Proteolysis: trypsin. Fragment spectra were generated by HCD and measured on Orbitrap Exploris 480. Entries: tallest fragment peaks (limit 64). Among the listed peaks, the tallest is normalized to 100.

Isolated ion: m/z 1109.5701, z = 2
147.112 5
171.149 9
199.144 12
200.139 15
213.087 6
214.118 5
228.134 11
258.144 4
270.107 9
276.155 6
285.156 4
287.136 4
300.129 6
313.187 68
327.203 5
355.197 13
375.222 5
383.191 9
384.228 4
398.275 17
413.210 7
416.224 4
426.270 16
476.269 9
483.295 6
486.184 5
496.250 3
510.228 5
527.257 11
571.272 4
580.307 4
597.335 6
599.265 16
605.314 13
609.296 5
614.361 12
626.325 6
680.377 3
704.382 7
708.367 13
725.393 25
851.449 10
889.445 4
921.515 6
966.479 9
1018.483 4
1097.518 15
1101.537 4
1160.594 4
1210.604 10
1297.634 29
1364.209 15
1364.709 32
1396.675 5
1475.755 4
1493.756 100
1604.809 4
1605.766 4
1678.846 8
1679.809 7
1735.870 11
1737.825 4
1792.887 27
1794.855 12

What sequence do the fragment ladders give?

With m/z 1109.5701 and charge 2+, the precursor has a neutral mass of 2217.126 Da.

y series, reading in from the C-terminus, initial value water plus a proton (19.018):
y1 147.112: +128.094 = K
y2 276.155: +129.043 = E
y3 375.222: +99.067 = V
y4 476.269: +101.047 = T
y5 605.314: +129.045 = E
y6 704.382: +99.068 = V
y7 851.449: +147.067 = F
y8 966.479: +115.030 = D
y9 1097.518: +131.039 = M
y10 1210.604: +113.086 = L/I
y11 1297.634: +87.030 = S
y13 1493.756: +196.122 = possibly P + V (order not shown)
y15 1678.846: +185.090 = possibly A + N, or G + Q (order not shown)
y16 1735.870: +57.024 = G
y17 1792.887: +57.017 = G
From the final y ion to the full peptide (MH+): 425.25 = a gap, left open

b ions: N-terminus first, starting mass one proton (1.007):
b2 199.144: +198.137 = possibly V + V
b3 313.187: +114.043 = N
b4 426.270: +113.083 = L/I
b5 483.295: +57.025 = G
b 597.335: +114.040 = possibly N, or G + G
b 725.393: +128.058 = Q
b 921.515: +196.122 = possibly P + V (order not shown)

Joining the ladders at b 597.335 and y 1678.846: 57.04 = G

So far the sequence reads [gap 198.137]NLGGGQ[gap 196.122]SLMDFVETVEK, with masses in place of the unread parts. L = Leu or Ile.

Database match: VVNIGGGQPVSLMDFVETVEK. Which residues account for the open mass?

VV accounts for the 198.137 gap (calc. 198.137).
PV accounts for the 196.122 gap (calc. 196.121).
The whole peptide comes to 2217.135 Da, against 2217.126 measured.

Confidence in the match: 0.99
Fragment annotation: 147.112 -> y_1+ +K | 276.155 -> y_2+ +E | 375.222 -> y_3+ +V | 476.269 -> y_4+ +T | 605.314 -> y_5+ +E | 704.382 -> y_6+ +V | 851.449 -> y_7+ +F | 966.479 -> y_8+ +D | 1097.518 -> y_9+ +M | 1210.604 -> y_10+ +L | 1297.634 -> y_11+ +S | 1493.756 -> y_13+ +PV | 1678.846 -> y_15+ +GQ | 1735.870 -> y_16+ +G | 1792.887 -> y_17+ +G | 199.144 -> b_2+ +VV | 313.187 -> b_3+ +N | 426.270 -> b_4+ +I | 483.295 -> b_5+ +G | 597.335 -> b_7+ +GG | 725.393 -> b_8+ +Q | 921.515 -> b_10+ +PV | 258.144 -> y_2-H2O+ | 1475.755 -> y_13-H2O+ | 580.307 -> b_7-NH3+ | 708.367 -> b_8-NH3+ | 171.149 -> a_2+ | 398.275 -> a_4+ | 200.139 -> internal NI-CO | 214.118 -> internal VN | 228.134 -> internal NI | 285.156 -> internal NIG | 300.129 -> internal GGGQ | 327.203 -> internal VNI